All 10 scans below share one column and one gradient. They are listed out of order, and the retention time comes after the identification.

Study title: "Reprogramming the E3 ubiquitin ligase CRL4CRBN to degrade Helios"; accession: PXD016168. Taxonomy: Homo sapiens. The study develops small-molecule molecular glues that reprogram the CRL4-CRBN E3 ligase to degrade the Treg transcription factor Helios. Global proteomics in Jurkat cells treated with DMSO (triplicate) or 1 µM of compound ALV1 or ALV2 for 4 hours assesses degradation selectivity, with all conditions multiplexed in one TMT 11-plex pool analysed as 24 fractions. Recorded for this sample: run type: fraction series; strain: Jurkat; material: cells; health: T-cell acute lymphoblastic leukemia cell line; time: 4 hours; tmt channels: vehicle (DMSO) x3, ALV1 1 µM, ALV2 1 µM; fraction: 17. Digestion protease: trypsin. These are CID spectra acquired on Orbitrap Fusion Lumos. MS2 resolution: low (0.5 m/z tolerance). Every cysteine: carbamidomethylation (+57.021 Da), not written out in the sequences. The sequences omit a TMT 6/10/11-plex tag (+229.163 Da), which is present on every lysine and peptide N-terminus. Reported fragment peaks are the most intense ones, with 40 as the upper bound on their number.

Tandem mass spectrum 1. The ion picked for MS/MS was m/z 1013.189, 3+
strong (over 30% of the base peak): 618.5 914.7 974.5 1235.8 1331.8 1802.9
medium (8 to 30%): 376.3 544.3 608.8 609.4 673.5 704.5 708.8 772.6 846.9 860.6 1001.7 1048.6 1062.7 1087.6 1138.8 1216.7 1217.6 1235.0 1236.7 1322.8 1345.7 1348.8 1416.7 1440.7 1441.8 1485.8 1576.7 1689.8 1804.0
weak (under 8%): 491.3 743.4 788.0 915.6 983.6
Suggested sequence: IGNEESDLEEACILPHSPINVDK - near certain
Annotation: 376.3 = y1+, 491.3 = y2+, 618.5 = y9++, 673.5 = b10++, 704.5 = y4+, 708.8 = b11++, 772.6 = b5+, 846.9 = y13++, 914.7 = y6+, 915.6 = y6+ M+1, 974.5 = b7+, 983.6 = y7-H2O+, 1001.7 = y7+, 1062.7 = b17++, 1087.6 = b8+, 1138.8 = y8+, 1216.7 = b9+, 1217.6 = b9+ M+1, 1235.8 = y9+, 1236.7 = y9+ M+1, 1322.8 = b22-H2O++, 1331.8 = b22++, 1345.7 = b10+, 1348.8 = y10+, 1416.7 = b11+, 1576.7 = b12+, 1689.8 = b13+, 1802.9 = b14+, 1804.0 = b14+ M+1
RT: 154.6 min

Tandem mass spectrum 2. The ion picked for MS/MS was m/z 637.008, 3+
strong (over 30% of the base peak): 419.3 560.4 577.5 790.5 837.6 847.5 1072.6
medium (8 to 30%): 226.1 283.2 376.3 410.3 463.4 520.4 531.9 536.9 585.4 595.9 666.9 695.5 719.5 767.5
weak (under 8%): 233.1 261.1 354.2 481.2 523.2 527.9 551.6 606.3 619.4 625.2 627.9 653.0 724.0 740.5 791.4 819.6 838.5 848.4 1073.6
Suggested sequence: MNMLAGPQPYGGSK - near certain
Annotation: 376.3 = y1+, 419.3 = y6++, 463.4 = y2+, 520.4 = y3+, 527.9 = b8-H2O++, 531.9 = y8++, 536.9 = b8++, 560.4 = y9++, 577.5 = y4+, 585.4 = b9++, 595.9 = y10++, 606.3 = b3+, 666.9 = b10++, 695.5 = b11++, 719.5 = b4+, 724.0 = b12++, 740.5 = y5+, 767.5 = b13++, 790.5 = b5+, 791.4 = b5+ M+1, 837.6 = y6+, 838.5 = y6+ M+1, 847.5 = b6+, 848.4 = b6+ M+1, 1072.6 = b8+, 1073.6 = b8+ M+1
RT: 108.1 min

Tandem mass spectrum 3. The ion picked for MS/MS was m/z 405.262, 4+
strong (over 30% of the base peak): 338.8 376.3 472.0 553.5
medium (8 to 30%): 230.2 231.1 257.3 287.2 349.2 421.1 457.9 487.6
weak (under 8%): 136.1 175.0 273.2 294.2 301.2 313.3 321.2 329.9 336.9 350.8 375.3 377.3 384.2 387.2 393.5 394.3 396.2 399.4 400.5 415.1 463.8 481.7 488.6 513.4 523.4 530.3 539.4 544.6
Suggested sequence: KLIEYHK - very likely
Annotation: 257.3 = y2++, 338.8 = y3++ or y6-H2O+++, 350.8 = b2++, 376.3 = y1+, 377.3 = y1+ M+1, 472.0 = b4++, 513.4 = y2+, 553.5 = b5++
RT: 43.2 min

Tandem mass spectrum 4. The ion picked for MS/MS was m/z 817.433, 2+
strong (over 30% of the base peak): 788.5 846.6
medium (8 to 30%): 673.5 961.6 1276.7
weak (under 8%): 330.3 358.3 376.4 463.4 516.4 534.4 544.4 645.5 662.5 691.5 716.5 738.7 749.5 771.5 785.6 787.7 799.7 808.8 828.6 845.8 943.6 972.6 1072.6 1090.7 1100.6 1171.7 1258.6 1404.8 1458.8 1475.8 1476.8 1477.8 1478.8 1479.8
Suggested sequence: QWEDPSQASK - near certain
Annotation: 330.3 = a1+, 376.4 = y1+, 463.4 = y2+, 534.4 = y3+, 544.4 = b2+, 662.5 = y4+, 673.5 = b3+, 749.5 = y5+, 771.5 = b4-NH3+, 788.5 = b4+, 828.6 = y6-H2O+, 846.6 = y6+, 943.6 = y7-H2O+, 961.6 = y7+, 972.6 = b6+, 1090.7 = y8+, 1100.6 = b7+, 1171.7 = b8+, 1258.6 = b9+, 1276.7 = y9+
RT: 42.6 min

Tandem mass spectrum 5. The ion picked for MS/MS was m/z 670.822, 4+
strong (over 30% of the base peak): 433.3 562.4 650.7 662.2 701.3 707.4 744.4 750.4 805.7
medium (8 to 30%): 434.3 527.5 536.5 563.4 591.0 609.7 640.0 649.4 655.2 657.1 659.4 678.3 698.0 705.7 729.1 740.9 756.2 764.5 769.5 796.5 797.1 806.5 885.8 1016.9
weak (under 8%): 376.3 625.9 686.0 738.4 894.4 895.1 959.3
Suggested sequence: SWVGFSGGQHHTVCM[Oxidation]DSEGK - near certain
Annotation: 376.3 = y1+, 433.3 = y2+, 434.3 = y2+ M+1, 536.5 = y7++, 562.4 = y3+, 563.4 = y3+ M+1, 591.0 = b14+++ or y14-H2O+++, 625.9 = y15+++, 640.0 = b15+++, 649.4 = y4+, 659.4 = b4+, 678.3 = b16+++, 705.7 = b11++, 707.4 = b17+++, 750.4 = b18+++, 756.2 = b12++, 764.5 = y5+, 769.5 = b19+++, 796.5 = b13-H2O++, 805.7 = b13++, 806.5 = b5+, 959.3 = b15++, 1016.9 = b16++
RT: 49.1 min

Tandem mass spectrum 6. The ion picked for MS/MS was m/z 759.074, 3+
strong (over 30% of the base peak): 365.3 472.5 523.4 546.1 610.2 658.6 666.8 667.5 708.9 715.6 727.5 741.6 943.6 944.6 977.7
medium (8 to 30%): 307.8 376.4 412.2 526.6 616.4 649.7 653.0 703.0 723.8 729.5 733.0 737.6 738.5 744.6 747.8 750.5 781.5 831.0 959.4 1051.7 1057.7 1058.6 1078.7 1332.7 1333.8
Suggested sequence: RIDDTIFQNPMVQEAIR - near certain
Annotation: 307.8 = b3++, 365.3 = b4++, 472.5 = y8++ or b6++, 546.1 = b7++, 610.2 = b8++, 616.4 = y5+, 666.8 = y11++ or b9++, 715.6 = b10++ or y6+, 723.8 = y12++, 729.5 = b4+, 943.6 = y8+ or b6+, 959.4 = b14++, 1057.7 = y9+, 1332.7 = y11+ or b9+
RT: 155.0 min

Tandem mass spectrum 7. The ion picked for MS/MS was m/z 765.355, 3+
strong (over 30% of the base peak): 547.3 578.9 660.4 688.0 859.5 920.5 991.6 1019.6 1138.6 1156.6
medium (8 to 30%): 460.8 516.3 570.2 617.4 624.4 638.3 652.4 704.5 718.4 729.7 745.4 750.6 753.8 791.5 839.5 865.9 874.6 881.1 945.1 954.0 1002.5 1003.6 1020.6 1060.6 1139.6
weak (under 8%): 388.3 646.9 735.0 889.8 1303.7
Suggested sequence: DSDLMEAFHCNQTQVNR - near certain
Annotation: 388.3 = y3+, 460.8 = b6++, 516.3 = y4+, 547.3 = b3+, 570.2 = b8++ or y9-H2O++, 578.9 = y9++, 617.4 = y5+, 638.3 = b9++, 652.4 = y10++, 660.4 = b4+, 688.0 = y11++, 718.4 = b10++, 745.4 = y6+, 791.5 = b5+, 839.5 = b12++, 859.5 = y7+, 874.6 = y14++, 881.1 = b13-H2O++, 889.8 = b13++, 920.5 = b6+, 945.1 = b14-H2O++, 954.0 = b14++, 991.6 = b7+, 1002.5 = y8-NH3+, 1003.6 = b15++, 1019.6 = y8+, 1020.6 = y8+ M+1, 1060.6 = b16++, 1138.6 = b8+, 1139.6 = b8+ M+1, 1156.6 = y9+, 1303.7 = y10+
RT: 67.6 min

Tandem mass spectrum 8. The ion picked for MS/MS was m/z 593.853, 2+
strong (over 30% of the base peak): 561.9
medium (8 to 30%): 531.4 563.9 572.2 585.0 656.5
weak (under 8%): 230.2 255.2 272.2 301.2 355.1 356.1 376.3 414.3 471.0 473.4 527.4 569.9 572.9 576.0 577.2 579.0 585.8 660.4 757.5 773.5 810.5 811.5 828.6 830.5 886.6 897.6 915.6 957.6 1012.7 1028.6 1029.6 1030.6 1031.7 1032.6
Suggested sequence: ALLETASPR - near certain
Annotation: 255.2 = y2-NH3+, 272.2 = y2+, 301.2 = b1+, 414.3 = b2+, 527.4 = b3+, 531.4 = y5+, 585.0 = precursor-H2O++, 656.5 = b4+, 660.4 = y6+, 757.5 = b5+, 773.5 = y7+, 810.5 = b6-H2O+, 828.6 = b6+, 886.6 = y8+, 897.6 = b7-H2O+, 915.6 = b7+, 1012.7 = b8+
RT: 46.9 min

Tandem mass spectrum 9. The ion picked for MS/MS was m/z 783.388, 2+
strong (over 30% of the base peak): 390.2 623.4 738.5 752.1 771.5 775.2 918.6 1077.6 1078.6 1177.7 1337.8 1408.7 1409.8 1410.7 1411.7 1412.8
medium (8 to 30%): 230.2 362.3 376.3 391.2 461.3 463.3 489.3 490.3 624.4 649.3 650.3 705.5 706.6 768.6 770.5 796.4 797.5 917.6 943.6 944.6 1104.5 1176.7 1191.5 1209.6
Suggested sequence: CVCFFCSK - near certain
Annotation: 362.3 = a1+, 376.3 = y1+, 390.2 = b1+, 391.2 = b1+ M+1, 461.3 = a2+, 463.3 = y2+, 489.3 = b2+, 490.3 = b2+ M+1, 623.4 = y3+, 649.3 = b3+, 770.5 = y4+, 796.4 = b4+, 917.6 = y5+, 943.6 = b5+, 1077.6 = y6+, 1176.7 = y7+
RT: 105.2 min

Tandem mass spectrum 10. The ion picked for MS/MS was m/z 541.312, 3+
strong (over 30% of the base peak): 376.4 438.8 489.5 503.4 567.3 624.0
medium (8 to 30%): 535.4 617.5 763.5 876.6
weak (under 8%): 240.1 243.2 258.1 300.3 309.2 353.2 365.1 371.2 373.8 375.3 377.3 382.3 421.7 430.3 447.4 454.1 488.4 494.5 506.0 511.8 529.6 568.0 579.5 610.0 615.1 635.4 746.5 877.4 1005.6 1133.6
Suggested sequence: EFEQIEQLK - near certain
Annotation: 376.4 = y1+, 377.3 = y1+ M+1, 382.3 = b4++, 438.8 = b5++, 488.4 = b2-H2O+, 489.5 = y2+, 503.4 = b6++, 535.4 = precursor-H2O+++, 567.3 = b7++, 615.1 = b8-H2O++, 617.5 = y3+, 624.0 = b8++, 635.4 = b3+, 746.5 = y4+, 763.5 = b4+, 876.6 = b5+, 877.4 = b5+ M+1, 1005.6 = b6+, 1133.6 = b7+
RT: 118.8 min